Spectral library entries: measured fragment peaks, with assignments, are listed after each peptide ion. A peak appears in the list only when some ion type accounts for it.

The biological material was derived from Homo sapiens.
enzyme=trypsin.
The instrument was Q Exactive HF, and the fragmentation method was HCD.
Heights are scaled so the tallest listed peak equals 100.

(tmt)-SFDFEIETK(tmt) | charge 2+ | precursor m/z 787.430
120.081 12% [Imm-F]
230.170 100% [intact tag]
235.107 4% [FD-CO internal]
263.103 3% [FD internal]
277.118 3% [FE internal]
289.207 11% [a1]
317.202 20% [b1]
376.275 27% [y1]
436.275 8% [a2]
464.270 8% [b2]
477.323 25% [y2]
579.297 62% [b3]
588.355 3% [y3-H2O]
606.366 15% [y3]
698.371 6% [a4]
719.450 14% [y4]
726.366 13% [b4]
827.414 14% [a5]
848.492 6% [y5]
855.408 42% [b5]
940.498 4% [a6]
968.492 11% [b6]
995.561 12% [y6]
1097.535 10% [b7]
1110.590 3% [y7]
Reliability: 0.99

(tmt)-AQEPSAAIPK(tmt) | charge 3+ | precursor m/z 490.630
157.097 2% [PS-CO internal]
167.081 11% [PS-H2O internal]
185.092 3% [PS internal]
185.127 4% [AI internal]
230.170 37% [intact tag]
237.168 11% [y2^2+]
273.212 4% [a1]
301.207 11% [b1]
376.276 37% [y1]
401.271 4% [a2]
429.266 20% [b2]
473.328 100% [y2]
530.314 15% [a3]
540.299 1% [b3-H2O]
541.282 2% [b3-NH3]
558.308 61% [b3]
586.412 2% [y3]
655.362 4% [b4]
714.398 6% [a5]
724.382 33% [b5-H2O]
742.393 20% [b5]
785.435 16% [a6]
795.420 4% [b6-H2O]
813.430 28% [b6]
856.473 6% [a7]
884.467 17% [b7]
Reliability: 0.99

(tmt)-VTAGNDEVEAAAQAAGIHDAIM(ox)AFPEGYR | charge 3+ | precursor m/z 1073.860
110.072 35% [Imm-H]
115.087 9% [AA-CO internal]
136.076 5% [Imm-Y]
143.082 10% [AA internal]
158.092 7% [y1-NH3]
175.119 16% [y1]
183.076 5% [EA-H2O internal]
200.103 12% [AQ internal]
201.087 5% [EA internal]
227.103 8% [PE internal]
229.118 15% [EV internal]
230.170 37% [intact tag]
245.077 5% [DE internal]
253.093 19% [HD internal]
254.113 5% [y4-NH3^2+]
271.140 8% [AAQ internal]
284.124 5% [PEG internal]
301.244 11% [a1]
324.130 8% [HDA internal]
329.238 18% [b1]
395.204 23% [y3]
430.286 16% [b2]
437.214 5% [IHDA internal]
501.324 17% [b3]
558.345 10% [b4]
604.272 10% [y5-NH3]
621.299 30% [y5]
672.388 17% [b5]
768.367 10% [y6]
787.414 52% [b6]
839.403 14% [y7]
888.462 6% [a7]
916.457 100% [b7]
922.441 25% [y8-CH4SO]
986.438 4% [y8]
1015.525 24% [b8]
1035.526 10% [y9-CH4SO]
1106.562 29% [y10-CH4SO]
1144.569 23% [b9]
1215.606 17% [b10]
1221.589 22% [y11-CH4SO]
1285.588 6% [y11]
1286.648 12% [b11]
1357.678 7% [b12]
1358.649 14% [y12-CH4SO]
1528.758 8% [y14-CH4SO]
1599.787 8% [y15-CH4SO]
1670.827 7% [y16-CH4SO]
Reliability: 0.99

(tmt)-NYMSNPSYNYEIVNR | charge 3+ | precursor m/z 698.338
112.087 5% [Imm-R-NH3]
136.076 100% [Imm-Y]
157.097 18% [PS-CO internal]
158.092 10% [y1-NH3]
167.081 19% [PS-H2O internal]
175.119 42% [y1]
185.092 13% [PS internal]
230.170 36% [intact tag]
250.118 12% [YN-CO internal]
265.118 5% [YE-CO internal]
272.135 23% [y2-NH3]
278.113 30% [YN internal]
289.162 14% [y2]
293.113 17% [YE internal]
316.218 10% [a1]
344.213 58% [b1]
371.204 8% [y3-NH3]
388.230 19% [y3]
406.197 6% [YEI internal]
407.156 18% [NYE internal]
441.177 5% [YNY internal]
462.198 5% [NPSY internal]
479.281 35% [a2]
501.314 39% [y4]
507.276 96% [b2]
610.322 12% [a3]
612.346 7% [y5-H2O]
630.357 31% [y5]
638.317 60% [b3]
707.338 28% [b4-H2O]
725.348 45% [b4]
793.420 26% [y6]
811.397 18% [a5]
821.381 11% [b5-H2O]
822.362 7% [b5-NH3]
839.392 75% [b5]
890.436 12% [y7-NH3]
907.463 32% [y7]
1005.466 11% [b7-H2O]
1023.477 4% [b7]
1053.502 6% [y8-NH3]
1070.526 24% [y8]
1157.559 11% [y9]
1254.611 6% [y10]
Reliability: 0.99

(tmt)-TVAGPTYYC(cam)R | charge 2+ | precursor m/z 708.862
112.087 7% [Imm-R-NH3]
136.076 23% [Imm-Y]
158.092 7% [y1-NH3]
175.119 25% [y1]
230.170 100% [intact tag]
303.223 4% [a1]
318.123 4% [y2-NH3]
331.217 11% [b1]
430.286 7% [b2]
501.323 7% [b3]
558.345 11% [b4]
756.445 8% [b6]
899.372 3% [y7-NH3]
916.398 5% [y7]
919.509 4% [b7]
987.435 5% [y8]
1086.504 7% [y9]
Reliability: 0.99

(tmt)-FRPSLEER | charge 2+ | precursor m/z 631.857
112.087 11% [Imm-R-NH3]
157.108 4% [y1-H2O]
158.092 12% [y1-NH3]
175.119 73% [y1]
230.170 100% [intact tag]
286.151 6% [y2-H2O]
287.135 7% [y2-NH3]
304.161 60% [y2]
349.244 9% [a1]
377.239 11% [b1]
427.218 4% [PSLE internal]
480.279 7% [b6^2+]
516.313 20% [b2-NH3]
533.340 11% [b2]
544.801 4% [b7^2+]
623.343 51% [precursor-NH3^2+]
700.397 17% [b4-NH3]
713.346 5% [y6-NH3]
730.372 26% [y6]
813.481 13% [b5-NH3]
931.556 26% [a6]
942.524 13% [b6-NH3]
959.550 19% [b6]
1060.599 14% [a7]
1088.597 6% [b7]
Reliability: 0.85